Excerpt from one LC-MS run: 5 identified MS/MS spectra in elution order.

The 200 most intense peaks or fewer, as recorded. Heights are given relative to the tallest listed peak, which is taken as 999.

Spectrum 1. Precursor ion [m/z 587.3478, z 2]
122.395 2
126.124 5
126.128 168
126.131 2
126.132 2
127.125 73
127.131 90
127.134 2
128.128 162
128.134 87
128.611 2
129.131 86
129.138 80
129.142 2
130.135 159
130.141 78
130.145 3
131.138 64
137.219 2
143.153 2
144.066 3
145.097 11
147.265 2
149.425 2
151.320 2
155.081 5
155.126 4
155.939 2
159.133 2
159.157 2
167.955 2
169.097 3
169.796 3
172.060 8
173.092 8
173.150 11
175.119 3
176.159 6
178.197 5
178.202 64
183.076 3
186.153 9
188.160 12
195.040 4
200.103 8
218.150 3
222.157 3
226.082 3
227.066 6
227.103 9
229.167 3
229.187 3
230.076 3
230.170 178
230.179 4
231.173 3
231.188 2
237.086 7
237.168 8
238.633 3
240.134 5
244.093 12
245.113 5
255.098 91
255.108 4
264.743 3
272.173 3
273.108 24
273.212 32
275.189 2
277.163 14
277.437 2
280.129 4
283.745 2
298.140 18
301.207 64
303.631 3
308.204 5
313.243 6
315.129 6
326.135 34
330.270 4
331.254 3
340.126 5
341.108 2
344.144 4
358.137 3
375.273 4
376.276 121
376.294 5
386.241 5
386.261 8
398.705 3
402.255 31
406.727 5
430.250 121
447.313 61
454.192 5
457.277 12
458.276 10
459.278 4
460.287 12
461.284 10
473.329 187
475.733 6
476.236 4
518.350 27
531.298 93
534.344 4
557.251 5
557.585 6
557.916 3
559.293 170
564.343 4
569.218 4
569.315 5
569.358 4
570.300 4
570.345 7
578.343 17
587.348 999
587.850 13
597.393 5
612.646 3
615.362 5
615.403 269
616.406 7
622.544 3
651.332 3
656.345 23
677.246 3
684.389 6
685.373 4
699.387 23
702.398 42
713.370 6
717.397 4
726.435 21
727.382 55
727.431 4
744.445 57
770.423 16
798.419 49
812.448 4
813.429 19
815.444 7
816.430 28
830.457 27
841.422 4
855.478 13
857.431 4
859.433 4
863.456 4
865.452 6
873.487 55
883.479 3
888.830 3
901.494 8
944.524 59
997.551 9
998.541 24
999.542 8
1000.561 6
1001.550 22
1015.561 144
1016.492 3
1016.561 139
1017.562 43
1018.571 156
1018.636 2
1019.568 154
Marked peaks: 376.276 -> y1 +K[+229.1629]; 447.313 -> y2 +A; 518.350 -> y3 +A; 615.403 -> y4 +P; 308.204 -> y4++; 744.445 -> y5 +E; 873.487 -> y6 +E; 301.207 -> b1 +[+229.1629]-A; 430.250 -> b2 +E; 559.293 -> b3 +E; 656.345 -> b4 +P; 727.382 -> b5 +A; 798.419 -> b6 +A; 597.393 -> y4-H2O; 726.435 -> y5-H2O; 855.478 -> y6-H2O; 273.212 -> a1; 402.255 -> a2; 531.298 -> a3; 699.387 -> a5; 770.423 -> a6; 578.343 -> parent-H2O++; 587.348 -> parent++; 169.097 -> int PA; 227.103 -> int EP; 240.134 -> int PAA; 280.129 -> int EPA-H2O; 298.140 -> int EPA; 230.170 -> whole tag; 126.124 -> reporter ion; 126.128 -> reporter ion; 126.131 -> reporter ion; 126.132 -> reporter ion; 127.125 -> reporter ion; 127.131 -> reporter ion; 127.134 -> reporter ion; 128.128 -> reporter ion; 128.134 -> reporter ion; 129.131 -> reporter ion; 129.138 -> reporter ion; 129.142 -> reporter ion; 130.135 -> reporter ion; 130.141 -> reporter ion; 130.145 -> reporter ion; 131.138 -> reporter ion; 231.173 -> whole tag M+1; 587.850 -> parent++ M+1; 616.406 -> y4 M+1
Peptide: [+229.1629]-AEEPAAK[+229.1629] (prob. 0.99)
Monoisotopic mass: 1172.6807 Da
Error: +0.3 ppm
Organism: Mus musculus

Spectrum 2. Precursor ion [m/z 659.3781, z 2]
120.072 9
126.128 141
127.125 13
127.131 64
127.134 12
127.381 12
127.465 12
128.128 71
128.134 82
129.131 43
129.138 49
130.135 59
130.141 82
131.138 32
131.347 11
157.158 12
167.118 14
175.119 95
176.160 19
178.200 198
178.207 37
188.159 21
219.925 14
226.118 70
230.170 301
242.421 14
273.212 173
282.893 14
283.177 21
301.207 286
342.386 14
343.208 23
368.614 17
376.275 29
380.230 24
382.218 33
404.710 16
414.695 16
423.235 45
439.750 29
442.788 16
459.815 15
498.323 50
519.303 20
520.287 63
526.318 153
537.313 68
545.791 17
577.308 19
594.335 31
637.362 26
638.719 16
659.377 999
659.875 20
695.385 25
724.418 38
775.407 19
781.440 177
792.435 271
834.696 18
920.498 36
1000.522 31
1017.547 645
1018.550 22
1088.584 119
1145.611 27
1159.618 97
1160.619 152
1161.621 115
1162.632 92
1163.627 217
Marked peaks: 175.119 -> y1 +R; 343.208 -> y3 +PA; 537.313 -> y5 +PP; 594.335 -> y6 +G; 695.385 -> y7 +T; 792.435 -> y8 +P; 920.498 -> y9 +Q; 1017.547 -> y10 +P; 301.207 -> b1 +[+229.1629]-A; 526.318 -> b3 +PQ; 724.418 -> b5 +PT; 781.440 -> b6 +G; 423.235 -> y4-NH3; 520.287 -> y5-NH3; 577.308 -> y6-NH3; 775.407 -> y8-NH3; 1000.522 -> y10-NH3; 273.212 -> a1; 498.323 -> a3; 659.377 -> parent++; 226.118 -> int PQ; 230.170 -> whole tag; 126.128 -> reporter ion; 127.125 -> reporter ion; 127.131 -> reporter ion; 127.134 -> reporter ion; 128.128 -> reporter ion; 128.134 -> reporter ion; 129.131 -> reporter ion; 129.138 -> reporter ion; 130.135 -> reporter ion; 130.141 -> reporter ion; 131.138 -> reporter ion; 659.875 -> parent++ M+1; 1018.550 -> y10 M+1
Peptide: [+229.1629]-APQPTGPPPAR (prob. 0.99)
Monoisotopic mass: 1316.7404 Da
Error: +1.0 ppm
Organism: Mus musculus

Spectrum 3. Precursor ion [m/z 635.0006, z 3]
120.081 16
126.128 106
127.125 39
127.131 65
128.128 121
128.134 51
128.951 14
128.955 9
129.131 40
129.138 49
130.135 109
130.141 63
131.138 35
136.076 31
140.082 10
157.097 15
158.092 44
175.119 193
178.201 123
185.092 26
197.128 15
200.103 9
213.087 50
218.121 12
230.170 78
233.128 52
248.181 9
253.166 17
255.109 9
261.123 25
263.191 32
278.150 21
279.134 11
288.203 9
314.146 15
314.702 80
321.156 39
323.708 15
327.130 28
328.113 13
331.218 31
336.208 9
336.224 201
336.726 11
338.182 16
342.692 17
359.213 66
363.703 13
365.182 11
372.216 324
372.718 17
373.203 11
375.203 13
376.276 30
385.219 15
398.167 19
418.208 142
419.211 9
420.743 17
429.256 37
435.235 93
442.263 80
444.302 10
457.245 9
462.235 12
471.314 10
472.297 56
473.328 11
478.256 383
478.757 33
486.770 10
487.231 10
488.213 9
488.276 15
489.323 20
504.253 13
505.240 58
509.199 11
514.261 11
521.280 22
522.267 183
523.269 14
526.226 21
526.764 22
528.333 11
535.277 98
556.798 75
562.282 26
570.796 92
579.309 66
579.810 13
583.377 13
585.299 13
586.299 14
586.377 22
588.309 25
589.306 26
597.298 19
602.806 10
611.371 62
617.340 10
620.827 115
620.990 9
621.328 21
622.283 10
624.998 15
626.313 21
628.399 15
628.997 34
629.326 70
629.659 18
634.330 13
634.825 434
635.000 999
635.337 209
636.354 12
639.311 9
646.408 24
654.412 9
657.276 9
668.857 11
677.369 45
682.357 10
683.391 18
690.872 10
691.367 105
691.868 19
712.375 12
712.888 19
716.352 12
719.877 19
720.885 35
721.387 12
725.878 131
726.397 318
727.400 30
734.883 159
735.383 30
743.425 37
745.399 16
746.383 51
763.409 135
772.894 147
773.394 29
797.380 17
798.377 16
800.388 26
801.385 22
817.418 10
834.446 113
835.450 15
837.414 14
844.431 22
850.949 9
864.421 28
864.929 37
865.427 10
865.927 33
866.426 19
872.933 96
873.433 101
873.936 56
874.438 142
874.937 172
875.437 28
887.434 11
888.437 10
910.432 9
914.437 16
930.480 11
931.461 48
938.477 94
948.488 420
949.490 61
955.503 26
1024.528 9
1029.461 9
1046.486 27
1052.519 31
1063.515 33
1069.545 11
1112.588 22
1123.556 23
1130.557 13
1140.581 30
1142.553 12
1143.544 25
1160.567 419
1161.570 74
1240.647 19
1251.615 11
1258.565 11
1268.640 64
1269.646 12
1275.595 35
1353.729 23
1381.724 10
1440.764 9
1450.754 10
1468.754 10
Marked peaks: 175.119 -> y1 +R; 338.182 -> y2 +Y; 435.235 -> y3 +P; 218.121 -> y3++; 522.267 -> y4 +S; 763.409 -> y6 +QI; 834.446 -> y7 +A; 948.488 -> y8 +N; 1063.515 -> y9 +D; 1160.567 -> y10 +P; 1275.595 -> y11 +D; 716.352 -> y12++ +R; 772.894 -> y13++ +L; 359.213 -> b1 +[+229.1629]-E; 472.297 -> b2 +L; 628.399 -> b3 +R; 314.702 -> b3++; 743.425 -> b4 +D; 372.216 -> b4++; 420.743 -> b5++ +P; 955.503 -> b6 +D; 478.256 -> b6++; 1069.545 -> b7 +N; 535.277 -> b7++; 1140.581 -> b8 +A; 570.796 -> b8++; 1268.640 -> b9 +Q; 1381.724 -> b10 +I; 691.367 -> b10++; 1468.754 -> b11 +S; 734.883 -> b11++; 158.092 -> y1-NH3; 321.156 -> y2-NH3; 418.208 -> y3-NH3; 504.253 -> y4-H2O; 505.240 -> y4-NH3; 617.340 -> y5-H2O; 745.399 -> y6-H2O; 746.383 -> y6-NH3; 373.203 -> y6-H2O++; 817.418 -> y7-NH3; 930.480 -> y8-H2O; 931.461 -> y8-NH3; 1046.486 -> y9-NH3; 1142.553 -> y10-H2O; 1143.544 -> y10-NH3; 1258.565 -> y11-NH3; 611.371 -> b3-NH3; 726.397 -> b4-NH3; 363.703 -> b4-NH3++; 938.477 -> b6-NH3; 1052.519 -> b7-NH3; 526.764 -> b7-NH3++; 1123.556 -> b8-NH3; 562.282 -> b8-NH3++; 1251.615 -> b9-NH3; 626.313 -> b9-NH3++; 682.357 -> b10-H2O++; 1450.754 -> b11-H2O; 725.878 -> b11-H2O++; 331.218 -> a1; 444.302 -> a2; 1112.588 -> a8; 1240.647 -> a9; 1353.729 -> a10; 1440.764 -> a11; 628.997 -> parent-H2O+++; 629.326 -> parent-NH3+++; 635.000 -> parent+++; 157.097 -> int SP-CO; 185.092 -> int SP; 200.103 -> int AQ; 213.087 -> int DP; 233.128 -> int PY-CO; 261.123 -> int PY; 314.146 -> int NAQ; 327.130 -> int PDN; 328.113 -> int DPD; 385.219 -> int LRD; 398.167 -> int PDNA; 526.226 -> int PDNAQ; 639.311 -> int PDNAQI; 136.076 -> imm(Y); 230.170 -> whole tag; 126.128 -> reporter ion; 127.125 -> reporter ion; 127.131 -> reporter ion; 128.128 -> reporter ion; 128.134 -> reporter ion; 129.131 -> reporter ion; 129.138 -> reporter ion; 130.135 -> reporter ion; 130.141 -> reporter ion; 131.138 -> reporter ion; 372.718 -> b4++ M+1; 419.211 -> y3-NH3 M+1; 478.757 -> b6++ M+1; 523.269 -> y4 M+1; 629.659 -> parent-NH3+++ M+1; 635.337 -> parent+++ M+1; 691.868 -> b10++ M+1; 727.400 -> b4-NH3 M+1; 735.383 -> b11++ M+1; 773.394 -> y13++ M+1; 835.450 -> y7 M+1; 949.490 -> y8 M+1; 1161.570 -> y10 M+1; 1269.646 -> b9 M+1
Peptide: [+229.1629]-ELRDPDNAQISPYR (prob. 0.99)
Monoisotopic mass: 1901.9798 Da
Error: +0.1 ppm
Organism: Mus musculus

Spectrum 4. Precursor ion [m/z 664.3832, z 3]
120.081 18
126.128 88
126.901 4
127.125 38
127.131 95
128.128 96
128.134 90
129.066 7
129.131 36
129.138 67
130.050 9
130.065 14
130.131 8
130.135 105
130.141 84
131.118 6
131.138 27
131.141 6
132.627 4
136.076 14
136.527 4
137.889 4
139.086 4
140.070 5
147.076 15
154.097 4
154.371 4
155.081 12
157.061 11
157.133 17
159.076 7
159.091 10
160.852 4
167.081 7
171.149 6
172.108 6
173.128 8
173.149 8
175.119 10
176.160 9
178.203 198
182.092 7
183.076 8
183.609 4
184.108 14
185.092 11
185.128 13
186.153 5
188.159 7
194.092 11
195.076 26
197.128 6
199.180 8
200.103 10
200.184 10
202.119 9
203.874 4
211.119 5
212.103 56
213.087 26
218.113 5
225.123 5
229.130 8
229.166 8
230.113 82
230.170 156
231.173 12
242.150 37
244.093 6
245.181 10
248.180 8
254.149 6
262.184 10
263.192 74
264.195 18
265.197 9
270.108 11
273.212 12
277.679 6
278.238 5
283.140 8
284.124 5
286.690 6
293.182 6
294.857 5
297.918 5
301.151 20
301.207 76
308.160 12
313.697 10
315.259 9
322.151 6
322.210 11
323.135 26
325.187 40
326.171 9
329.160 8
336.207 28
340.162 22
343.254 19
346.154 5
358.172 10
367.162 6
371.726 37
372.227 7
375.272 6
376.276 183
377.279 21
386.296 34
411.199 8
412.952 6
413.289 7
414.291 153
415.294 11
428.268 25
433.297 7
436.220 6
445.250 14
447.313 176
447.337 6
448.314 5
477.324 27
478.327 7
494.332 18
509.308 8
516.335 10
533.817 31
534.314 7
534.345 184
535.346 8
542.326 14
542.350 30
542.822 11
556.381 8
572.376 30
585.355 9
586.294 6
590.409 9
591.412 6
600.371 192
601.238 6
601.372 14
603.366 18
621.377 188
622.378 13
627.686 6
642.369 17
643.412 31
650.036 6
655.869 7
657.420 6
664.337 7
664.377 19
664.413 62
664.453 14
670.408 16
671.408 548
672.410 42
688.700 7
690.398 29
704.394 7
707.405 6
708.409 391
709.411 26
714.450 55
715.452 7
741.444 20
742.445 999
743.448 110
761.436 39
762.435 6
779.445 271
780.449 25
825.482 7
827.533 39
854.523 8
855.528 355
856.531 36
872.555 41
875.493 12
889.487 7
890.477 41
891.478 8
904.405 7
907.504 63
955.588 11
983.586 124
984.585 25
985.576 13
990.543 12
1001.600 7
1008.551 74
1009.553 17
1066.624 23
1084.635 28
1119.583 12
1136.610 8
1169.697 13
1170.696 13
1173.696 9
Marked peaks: 376.276 -> y1 +K[+229.1629]; 447.313 -> y2 +A; 534.345 -> y3 +S; 621.377 -> y4 +S; 708.409 -> y5 +S; 779.445 -> y6 +A; 907.504 -> y7 +Q; 1008.551 -> y8 +T; 1136.610 -> y9 +Q; 301.207 -> b1 +[+229.1629]-A; 414.291 -> b2 +I; 600.371 -> b3 +W; 671.408 -> b4 +A; 742.445 -> b5 +A; 855.528 -> b6 +L; 983.586 -> b7 +Q; 1084.635 -> b8 +T; 516.335 -> y3-H2O; 603.366 -> y4-H2O; 690.398 -> y5-H2O; 761.436 -> y6-H2O; 889.487 -> y7-H2O; 890.477 -> y7-NH3; 445.250 -> y7-H2O++; 990.543 -> y8-H2O; 1119.583 -> y9-NH3; 1066.624 -> b8-H2O; 273.212 -> a1; 386.296 -> a2; 572.376 -> a3; 643.412 -> a4; 714.450 -> a5; 827.533 -> a6; 955.588 -> a7; 157.133 -> int AL-CO; 159.076 -> int AS; 172.108 -> int QA-CO; 185.128 -> int AL; 200.103 -> int QA; 202.119 -> int QT-CO; 212.103 -> int QT-H2O; 230.113 -> int QT; 242.150 -> int LQ; 283.140 -> int TQA-H2O; 301.151 -> int TQA; 329.160 -> int WAA; 340.162 -> int QTQ-H2O; 358.172 -> int QTQ; 159.091 -> imm(W); 230.170 -> whole tag; 126.128 -> reporter ion; 127.125 -> reporter ion; 127.131 -> reporter ion; 128.128 -> reporter ion; 128.134 -> reporter ion; 129.131 -> reporter ion; 129.138 -> reporter ion; 130.131 -> reporter ion; 130.135 -> reporter ion; 130.141 -> reporter ion; 131.138 -> reporter ion; 131.141 -> reporter ion; 231.173 -> whole tag M+1; 377.279 -> y1 M+1; 415.294 -> b2 M+1; 448.314 -> y2 M+1; 535.346 -> y3 M+1; 601.372 -> b3 M+1; 622.378 -> y4 M+1; 672.410 -> b4 M+1; 709.411 -> y5 M+1; 715.452 -> a5 M+1; 743.448 -> b5 M+1; 762.435 -> y6-H2O M+1; 780.449 -> y6 M+1; 856.531 -> b6 M+1; 891.478 -> y7-NH3 M+1; 984.585 -> b7 M+1; 1009.553 -> y8 M+1
Peptide: [+229.1629]-AIWAALQTQASSSAK[+229.1629] (prob. 0.99)
Monoisotopic mass: 1990.1253 Da
Error: +1.2 ppm
Organism: Mus musculus

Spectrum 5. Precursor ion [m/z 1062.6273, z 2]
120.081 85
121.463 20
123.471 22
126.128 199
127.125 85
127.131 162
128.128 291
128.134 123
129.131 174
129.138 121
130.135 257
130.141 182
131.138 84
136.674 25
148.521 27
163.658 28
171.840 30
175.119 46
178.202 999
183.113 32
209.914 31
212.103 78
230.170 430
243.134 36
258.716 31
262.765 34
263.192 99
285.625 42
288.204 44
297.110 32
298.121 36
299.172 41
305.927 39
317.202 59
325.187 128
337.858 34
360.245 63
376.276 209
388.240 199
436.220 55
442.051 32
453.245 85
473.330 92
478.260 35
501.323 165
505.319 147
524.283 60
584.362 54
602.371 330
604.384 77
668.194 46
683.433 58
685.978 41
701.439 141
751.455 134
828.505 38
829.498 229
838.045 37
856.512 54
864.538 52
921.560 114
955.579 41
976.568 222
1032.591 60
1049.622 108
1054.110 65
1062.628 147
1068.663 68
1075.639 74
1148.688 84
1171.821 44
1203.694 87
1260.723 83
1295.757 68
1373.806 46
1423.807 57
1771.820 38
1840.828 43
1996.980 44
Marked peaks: 376.276 -> y1 +K[+229.1629]; 505.319 -> y2 +E; 604.384 -> y3 +V; 751.455 -> y4 +F; 864.538 -> y5 +I; 921.560 -> y6 +G; 1049.622 -> y7 +Q; 1148.688 -> y8 +V; 1295.757 -> y9 +F; 1423.807 -> y10 +Q; 317.202 -> b1 +[+229.1629]-S; 388.240 -> b2 +A; 501.323 -> b3 +L; 602.371 -> b4 +T; 701.439 -> b5 +V; 829.498 -> b6 +Q; 976.568 -> b7 +F; 1075.639 -> b8 +V; 1203.694 -> b9 +Q; 1260.723 -> b10 +G; 1373.806 -> b11 +I; 1032.591 -> y7-NH3; 584.362 -> b4-H2O; 683.433 -> b5-H2O; 360.245 -> a2; 473.330 -> a3; 1054.110 -> parent-NH3++; 1062.628 -> parent++; 299.172 -> int QGI; 120.081 -> imm(F); 230.170 -> whole tag; 126.128 -> reporter ion; 127.125 -> reporter ion; 127.131 -> reporter ion; 128.128 -> reporter ion; 128.134 -> reporter ion; 129.131 -> reporter ion; 129.138 -> reporter ion; 130.135 -> reporter ion; 130.141 -> reporter ion; 131.138 -> reporter ion
Peptide: [+229.1629]-SALTVQFVQGIFVEK[+229.1629] (prob. 0.99)
Monoisotopic mass: 2123.2396 Da
Error: +0.2 ppm

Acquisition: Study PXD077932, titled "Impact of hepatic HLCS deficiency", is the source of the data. Sample organism: Mus musculus. Conditions of this sample: run type: fraction series; material: liver; genotype: Hlcs floxed; time: 24 h fasted; tmt mix: eGFP-injected control and iCre-injected Hlcs liver knockout; fraction: 24. Proteins were digested with trypsin. Measured on Orbitrap Fusion Lumos (HCD).